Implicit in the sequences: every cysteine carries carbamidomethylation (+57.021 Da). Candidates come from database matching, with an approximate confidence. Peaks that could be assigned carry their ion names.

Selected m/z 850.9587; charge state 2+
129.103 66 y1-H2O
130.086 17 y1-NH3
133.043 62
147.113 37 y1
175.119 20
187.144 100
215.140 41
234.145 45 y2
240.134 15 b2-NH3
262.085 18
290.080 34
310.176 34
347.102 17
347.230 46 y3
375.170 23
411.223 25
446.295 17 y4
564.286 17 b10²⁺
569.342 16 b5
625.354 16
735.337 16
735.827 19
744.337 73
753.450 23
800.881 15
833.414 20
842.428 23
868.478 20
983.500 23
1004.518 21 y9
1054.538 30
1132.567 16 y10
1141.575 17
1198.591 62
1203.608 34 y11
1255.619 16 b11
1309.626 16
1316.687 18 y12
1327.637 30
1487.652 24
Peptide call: KQQLAQANNMQVLSK
Confidence: 0.99
Modified residues: none
Calculated mass: 1699.9039 Da
Protein: Eukaryotic translation initiation factor 3 subunit D (DPMN_041389, A0A9D4CZB3)
Location: 113-127
Neutral mass: 1699.903 Da

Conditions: Organism of origin: Dreissena rostriformis bugensis. Conditions of this sample: material: digestive gland. Proteins were digested with trypsin. Tandem mass spectra were obtained on Q Exactive HF-X.